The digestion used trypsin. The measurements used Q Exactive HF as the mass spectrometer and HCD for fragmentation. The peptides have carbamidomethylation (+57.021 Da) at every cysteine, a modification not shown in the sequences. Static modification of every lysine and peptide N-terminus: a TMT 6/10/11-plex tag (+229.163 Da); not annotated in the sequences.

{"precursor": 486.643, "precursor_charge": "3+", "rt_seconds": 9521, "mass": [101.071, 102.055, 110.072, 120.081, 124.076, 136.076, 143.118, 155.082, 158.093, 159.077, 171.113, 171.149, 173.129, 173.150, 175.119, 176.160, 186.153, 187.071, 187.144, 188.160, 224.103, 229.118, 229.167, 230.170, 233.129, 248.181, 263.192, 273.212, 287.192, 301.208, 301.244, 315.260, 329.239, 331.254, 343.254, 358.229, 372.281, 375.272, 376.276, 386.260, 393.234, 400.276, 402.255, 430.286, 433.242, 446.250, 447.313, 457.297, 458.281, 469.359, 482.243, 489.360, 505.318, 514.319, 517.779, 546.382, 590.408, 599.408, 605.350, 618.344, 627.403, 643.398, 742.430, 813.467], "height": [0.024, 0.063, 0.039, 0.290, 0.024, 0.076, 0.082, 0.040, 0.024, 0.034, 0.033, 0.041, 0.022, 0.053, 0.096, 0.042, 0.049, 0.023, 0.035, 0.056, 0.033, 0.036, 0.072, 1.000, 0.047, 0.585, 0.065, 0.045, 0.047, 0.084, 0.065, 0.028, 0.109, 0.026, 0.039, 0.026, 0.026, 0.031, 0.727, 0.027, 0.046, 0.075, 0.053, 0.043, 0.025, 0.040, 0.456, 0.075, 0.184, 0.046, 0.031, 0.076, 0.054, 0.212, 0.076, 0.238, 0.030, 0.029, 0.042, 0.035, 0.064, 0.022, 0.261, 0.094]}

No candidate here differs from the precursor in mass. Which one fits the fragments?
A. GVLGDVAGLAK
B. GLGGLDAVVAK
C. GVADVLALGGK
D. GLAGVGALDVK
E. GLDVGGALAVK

Chosen: B (GLGGLDAVVAK). b and y ions that find a matching peak: 4 for A, 10 for B, 4 for C, 4 for D and 4 for E.

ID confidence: 99%
Interpreted peaks: y1 = 376.28 | y2 = 447.31 | y3 = 546.38 | b1 = 287.19 | b2 = 400.28 | b3 = 457.30 | b4 = 514.32 | b5 = 627.40 | b6 = 742.43 | b7 = 813.47 | y2-NH3 = 430.29 | a2 = 372.28 | a5 = 599.41 | cleaved tag = 230.17